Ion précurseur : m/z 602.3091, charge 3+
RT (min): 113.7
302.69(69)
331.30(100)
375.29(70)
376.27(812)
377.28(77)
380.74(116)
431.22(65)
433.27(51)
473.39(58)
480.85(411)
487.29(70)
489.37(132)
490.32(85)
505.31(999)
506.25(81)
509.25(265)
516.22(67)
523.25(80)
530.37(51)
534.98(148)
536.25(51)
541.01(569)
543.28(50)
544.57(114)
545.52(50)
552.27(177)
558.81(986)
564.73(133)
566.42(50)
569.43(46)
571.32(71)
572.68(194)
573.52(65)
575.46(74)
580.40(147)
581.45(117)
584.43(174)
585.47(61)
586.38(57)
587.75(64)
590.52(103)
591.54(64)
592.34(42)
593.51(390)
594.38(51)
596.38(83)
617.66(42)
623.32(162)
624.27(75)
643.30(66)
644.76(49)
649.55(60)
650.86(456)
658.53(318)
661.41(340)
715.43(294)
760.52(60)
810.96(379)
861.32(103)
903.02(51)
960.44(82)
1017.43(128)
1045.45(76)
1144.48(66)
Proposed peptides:
* (ac)-AAPC(cam)EGQAFAVGVEK(tmt): 0.99
PTMs: acetylation on the N-terminus, carbamidomethylation on C4 and a TMT 6/10/11-plex tag on K15
Theoretical neutral mass: 1803.9028 Da
Intensity explained: 44%
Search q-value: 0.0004
From protein: Zinc finger C3HC-type protein 1 (ZC3HC1, Q86WB0)
Protein positions: 2-16
Taxon: Homo sapiens
Residues the ladder does not order: A1-A2, P3-E5, G6-A10
Peak annotations:
302.69,y3^2
331.30,y4^2
376.27,y1
377.28,y1 M+1
380.74,y5^2
487.29,y2-H2O
505.31,y2
506.25,y2 M+1
523.25,b10^2
571.32,b5
572.68,b11^2
580.40,y9-H2O^2
596.38,prec-H2O^3
643.30,y4-H2O
650.86,b13^2
661.41,y4
715.43,b14^2
760.52,y5
810.96,y13^2
1045.45,b10
1144.48,b11

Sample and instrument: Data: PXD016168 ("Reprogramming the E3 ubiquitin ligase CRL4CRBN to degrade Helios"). Sample: Homo sapiens. The digest was prepared with trypsin. The spectra come from Orbitrap Fusion Lumos, and fragmentation was by CID. Low-resolution MS/MS; allow 0.5 m/z on fragment masses.